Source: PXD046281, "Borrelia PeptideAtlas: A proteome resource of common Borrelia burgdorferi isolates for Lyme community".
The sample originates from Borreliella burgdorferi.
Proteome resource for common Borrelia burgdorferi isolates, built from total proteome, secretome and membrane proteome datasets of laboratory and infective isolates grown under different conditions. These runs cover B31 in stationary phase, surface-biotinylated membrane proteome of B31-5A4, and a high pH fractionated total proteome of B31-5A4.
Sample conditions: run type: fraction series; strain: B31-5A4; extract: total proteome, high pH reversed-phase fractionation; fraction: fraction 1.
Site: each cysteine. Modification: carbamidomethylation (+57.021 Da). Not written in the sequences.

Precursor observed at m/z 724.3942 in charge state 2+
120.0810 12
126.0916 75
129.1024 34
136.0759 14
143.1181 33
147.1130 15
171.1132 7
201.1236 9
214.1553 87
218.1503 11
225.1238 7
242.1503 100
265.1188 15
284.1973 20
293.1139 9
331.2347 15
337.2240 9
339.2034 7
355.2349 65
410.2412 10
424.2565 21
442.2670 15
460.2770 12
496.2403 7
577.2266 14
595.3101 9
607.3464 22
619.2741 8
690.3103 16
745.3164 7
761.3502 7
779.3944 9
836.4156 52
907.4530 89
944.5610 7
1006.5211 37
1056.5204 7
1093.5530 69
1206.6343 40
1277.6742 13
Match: [Acetyl]-KALSVAGGDFELAK
P(correct): 99%
PTMs: acetylation on the N-terminus
Chemical formula: C65H106N16O21
Precursor mass error: +1.4 ppm
Share of listed intensity explained: 78%
Backbone bonds with an ion: 12 of 13
Observed mass: 1446.774 Da
Matched peaks:
120.0810,Imm-F
129.1024,y1-H2O+
143.1181,a1+
147.1130,y1+
171.1132,b1+
201.1236,y2-NH3+
214.1553,a2+
218.1503,y2+
225.1238,b2-NH3+
242.1503,b2+
331.2347,y3+
337.2240,b3-H2O+
355.2349,b3+
424.2565,b4-H2O+
442.2670,b4+
460.2770,y4+
595.3101,y12-NH3++
607.3464,y5+
779.3944,y7+
836.4156,y8+
907.4530,y9+
1006.5211,y10+
1093.5530,y11+
1206.6343,y12+
1277.6742,y13+